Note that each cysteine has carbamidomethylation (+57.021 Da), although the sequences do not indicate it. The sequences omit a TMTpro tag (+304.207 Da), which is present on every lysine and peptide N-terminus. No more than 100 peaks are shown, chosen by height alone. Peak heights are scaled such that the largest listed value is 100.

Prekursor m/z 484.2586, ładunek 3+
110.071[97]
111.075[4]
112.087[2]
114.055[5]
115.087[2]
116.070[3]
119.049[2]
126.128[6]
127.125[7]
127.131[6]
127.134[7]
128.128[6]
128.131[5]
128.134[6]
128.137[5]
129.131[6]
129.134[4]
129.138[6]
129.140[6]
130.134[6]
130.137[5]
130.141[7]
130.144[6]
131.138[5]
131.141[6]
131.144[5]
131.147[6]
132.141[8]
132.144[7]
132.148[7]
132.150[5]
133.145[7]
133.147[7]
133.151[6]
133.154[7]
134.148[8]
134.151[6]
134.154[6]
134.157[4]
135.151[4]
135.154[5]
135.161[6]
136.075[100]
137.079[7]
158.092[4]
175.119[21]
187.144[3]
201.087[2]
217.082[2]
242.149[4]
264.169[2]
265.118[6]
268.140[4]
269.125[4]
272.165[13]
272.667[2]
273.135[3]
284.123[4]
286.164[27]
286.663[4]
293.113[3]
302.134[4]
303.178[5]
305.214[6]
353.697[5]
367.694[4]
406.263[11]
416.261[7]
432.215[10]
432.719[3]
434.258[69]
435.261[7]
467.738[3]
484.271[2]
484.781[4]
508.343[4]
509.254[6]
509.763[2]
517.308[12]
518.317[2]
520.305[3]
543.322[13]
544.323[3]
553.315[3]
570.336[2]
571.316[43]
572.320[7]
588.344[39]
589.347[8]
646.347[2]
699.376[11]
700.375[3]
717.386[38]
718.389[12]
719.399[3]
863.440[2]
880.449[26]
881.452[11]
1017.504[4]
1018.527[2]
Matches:
* EHYEATIQR (confidence 99%)
Modified residues: only the fixed ones
Formula: C57[13C]7H100N16[15N]2O20
Error: +0.2 ppm
Explained intensity: 92%
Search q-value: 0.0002
Species: Homo sapiens
Assignments: 110.071 [H immonium]; 111.075 [H immonium M+1]; 112.087 [R-NH3 immonium]; 126.128 [reporter ion]; 127.125 [reporter ion]; 127.131 [reporter ion]; 127.134 [reporter ion]; 128.128 [reporter ion]; 128.131 [reporter ion]; 128.134 [reporter ion]; 128.137 [reporter ion]; 129.131 [reporter ion]; 129.134 [reporter ion]; 129.138 [reporter ion]; 129.140 [reporter ion]; 130.134 [reporter ion]; 130.137 [reporter ion]; 130.141 [reporter ion]; 130.144 [reporter ion]; 131.138 [reporter ion]; 131.141 [reporter ion]; 131.144 [reporter ion]; 131.147 [reporter ion]; 132.141 [reporter ion]; 132.144 [reporter ion]; 132.148 [reporter ion]; 132.150 [reporter ion]; 133.145 [reporter ion]; 133.147 [reporter ion]; 133.151 [reporter ion]; 133.154 [reporter ion]; 134.148 [reporter ion]; 134.151 [reporter ion]; 134.154 [reporter ion]; 134.157 [reporter ion]; 135.151 [reporter ion]; 135.154 [reporter ion]; 135.161 [reporter ion]; 136.075 [Y immonium]; 137.079 [Y immonium M+1]; 158.092 [y(1)-NH3]; 175.119 [y(1)]; 201.087 [EA internal]; 242.149 [IQ internal]; 265.118 [YE-CO internal]; 284.123 [EAT-H2O internal]; 286.164 [b(2)(2+)]; 286.663 [b(2)(2+) M+1]; 293.113 [YE internal]; 302.134 [EAT internal]; 303.178 [y(2)]; 305.214 [intact tag]; 367.694 [b(3)(2+)]; 406.263 [a(1)]; 416.261 [y(3)]; 432.215 [b(4)(2+)]; 432.719 [b(4)(2+) M+1]; 434.258 [b(1)]; 435.261 [b(1) M+1]; 467.738 [b(5)(2+)]; 509.254 [y(8)(2+)]; 517.308 [y(4)]; 543.322 [a(2)]; 544.323 [a(2) M+1]; 553.315 [b(2)-H2O]; 570.336 [y(5)-H2O]; 571.316 [b(2)]; 572.320 [b(2) M+1]; 588.344 [y(5)]; 589.347 [y(5) M+1]; 699.376 [y(6)-H2O]; 700.375 [y(6)-H2O M+1]; 717.386 [y(6)]; 718.389 [y(6) M+1]; 863.440 [y(7)-NH3]; 880.449 [y(7)]; 881.452 [y(7) M+1]; 1017.504 [y(8)]

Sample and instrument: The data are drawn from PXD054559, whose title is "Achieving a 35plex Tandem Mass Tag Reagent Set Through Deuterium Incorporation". Organism(s): Homo sapiens. Experimental condition: material: cells. Protease for the digest: trypsin. Ion dissociation was performed by HCD.